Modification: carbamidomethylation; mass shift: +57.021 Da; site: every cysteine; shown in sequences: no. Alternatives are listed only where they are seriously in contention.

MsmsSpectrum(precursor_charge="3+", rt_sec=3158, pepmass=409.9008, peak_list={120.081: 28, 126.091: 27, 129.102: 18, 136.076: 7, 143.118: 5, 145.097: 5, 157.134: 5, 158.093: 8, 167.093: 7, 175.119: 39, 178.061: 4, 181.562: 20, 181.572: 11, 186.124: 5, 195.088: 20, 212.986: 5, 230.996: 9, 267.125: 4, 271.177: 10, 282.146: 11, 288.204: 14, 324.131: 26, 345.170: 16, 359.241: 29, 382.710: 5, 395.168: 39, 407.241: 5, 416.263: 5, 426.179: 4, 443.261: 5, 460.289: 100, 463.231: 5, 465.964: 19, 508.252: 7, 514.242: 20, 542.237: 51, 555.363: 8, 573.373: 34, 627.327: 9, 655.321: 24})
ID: GHEAFIITAIR
Assignment confidence: very strong
Precursor error: +2.8 ppm; Bonds covered: 9 of 10; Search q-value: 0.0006; Protein: Protein TBF1 (TBF1, Q02457); Location: 118-128; Organism: Saccharomyces cerevisiae; Stretches of unproven order: G1-H2
Matched peaks: y(4) = 460.289; b(5) = 542.237; b(4) = 395.168; y(1) = 175.119; y(5) = 573.373; y(3) = 359.241; immonium F = 120.081; b(3) = 324.131; b(6) = 655.321; b(2) = 195.088; a(5) = 514.242; y(2) = 288.204; y(2)-NH3 = 271.177; a(6) = 627.327; y(5)-H2O = 555.363; y(1)-NH3 = 158.093; a(2) = 167.093; y(4)-NH3 = 443.261

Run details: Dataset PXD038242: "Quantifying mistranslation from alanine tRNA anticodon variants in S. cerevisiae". Organism of origin: Saccharomyces cerevisiae. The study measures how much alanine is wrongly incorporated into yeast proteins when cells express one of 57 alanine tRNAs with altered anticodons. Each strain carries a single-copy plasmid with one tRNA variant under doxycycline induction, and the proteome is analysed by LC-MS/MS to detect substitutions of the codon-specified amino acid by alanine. Conditions of this sample: material: cells; medium: medium lacking leucine and uracil. Enzymatic digestion was performed using trypsin. The measurements used Orbitrap Eclipse as the mass spectrometer and HCD for fragmentation.